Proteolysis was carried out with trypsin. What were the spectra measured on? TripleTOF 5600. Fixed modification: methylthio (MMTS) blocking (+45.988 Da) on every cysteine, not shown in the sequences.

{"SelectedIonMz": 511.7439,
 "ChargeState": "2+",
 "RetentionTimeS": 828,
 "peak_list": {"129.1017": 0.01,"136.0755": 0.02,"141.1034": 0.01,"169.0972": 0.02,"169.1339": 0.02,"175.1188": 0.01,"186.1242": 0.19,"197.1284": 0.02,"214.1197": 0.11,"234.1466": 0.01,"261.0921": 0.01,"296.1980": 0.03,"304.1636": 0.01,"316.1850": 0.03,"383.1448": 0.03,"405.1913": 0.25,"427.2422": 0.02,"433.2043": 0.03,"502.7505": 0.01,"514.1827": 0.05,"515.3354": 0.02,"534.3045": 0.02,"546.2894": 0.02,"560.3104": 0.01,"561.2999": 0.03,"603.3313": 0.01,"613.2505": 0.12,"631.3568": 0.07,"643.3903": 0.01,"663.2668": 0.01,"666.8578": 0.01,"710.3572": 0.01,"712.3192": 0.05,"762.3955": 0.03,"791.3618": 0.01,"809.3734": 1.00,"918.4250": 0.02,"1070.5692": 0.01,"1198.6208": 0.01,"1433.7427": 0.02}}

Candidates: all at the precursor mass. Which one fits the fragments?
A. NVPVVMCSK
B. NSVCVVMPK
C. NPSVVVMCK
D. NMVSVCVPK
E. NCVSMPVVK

Choice A (NVPVVMCSK). Matched b and y ions: 8 for A, 0 for B, 0 for C, 0 for D and 0 for E.

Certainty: 99%
Fragment matches: y2 +SK at 234.1466, y3 +C at 383.1448, y4 +M at 514.1827, y5 +V at 613.2505, y6 +V at 712.3192, y7 +P at 809.3734, y7²⁺ at 405.1913, b2 +NV at 214.1197, y1-H2O at 129.1017, y7-H2O at 791.3618, a2 at 186.1242, int. VP-CO at 169.1339, int. VP at 197.1284, int. VPV at 296.1980, int. PVVM at 427.2422, int. PVVMCS at 663.2668